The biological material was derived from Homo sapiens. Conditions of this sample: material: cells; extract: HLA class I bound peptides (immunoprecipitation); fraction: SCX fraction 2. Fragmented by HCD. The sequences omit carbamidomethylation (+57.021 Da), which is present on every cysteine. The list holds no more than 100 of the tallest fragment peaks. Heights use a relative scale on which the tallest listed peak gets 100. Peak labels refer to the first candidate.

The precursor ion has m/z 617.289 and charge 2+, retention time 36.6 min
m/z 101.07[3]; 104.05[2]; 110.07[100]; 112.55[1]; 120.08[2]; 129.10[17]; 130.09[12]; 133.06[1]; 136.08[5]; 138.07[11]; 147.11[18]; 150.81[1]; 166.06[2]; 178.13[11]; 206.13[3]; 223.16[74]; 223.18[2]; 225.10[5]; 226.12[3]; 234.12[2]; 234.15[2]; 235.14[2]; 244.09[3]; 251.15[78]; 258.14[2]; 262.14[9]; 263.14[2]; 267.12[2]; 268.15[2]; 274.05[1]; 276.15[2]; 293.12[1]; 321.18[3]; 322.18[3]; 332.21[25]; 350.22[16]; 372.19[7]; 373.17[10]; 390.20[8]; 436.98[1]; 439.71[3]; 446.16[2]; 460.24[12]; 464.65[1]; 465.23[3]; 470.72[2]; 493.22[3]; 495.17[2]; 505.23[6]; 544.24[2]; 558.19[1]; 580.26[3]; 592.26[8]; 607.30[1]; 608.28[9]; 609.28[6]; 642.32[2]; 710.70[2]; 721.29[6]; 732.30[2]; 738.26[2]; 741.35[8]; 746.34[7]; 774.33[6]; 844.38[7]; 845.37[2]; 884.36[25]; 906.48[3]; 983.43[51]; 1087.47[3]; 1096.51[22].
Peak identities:
101.07 Imm-Q
110.07 Imm-H
129.10 y1-H2O+
130.09 y1-NH3+
136.08 Imm-Y
147.11 y1+
223.16 a2+
235.14 internal VY-CO
244.09 internal DQ
251.15 b2+
262.14 y2+
263.14 internal VY
293.12 internal YE
332.21 b3-H2O+
350.22 b3+
372.19 y3-H2O+
373.17 y3-NH3+
390.20 y3+
495.17 internal YESD
505.23 y4+
544.24 b9++
592.26 y5+
608.28 prec-H2O++
642.32 b5+
721.29 y6+
844.38 b7+
884.36 y7+
983.43 y8+
1087.47 b9+
1096.51 y9+
Putative IDs:
- HLVYESDQN[Deamidated]K - 0.99
From protein: Calumenin (CALU, O43852)
Residues: 272-281
Taxon: Homo sapiens
Order not shown by the fragments: none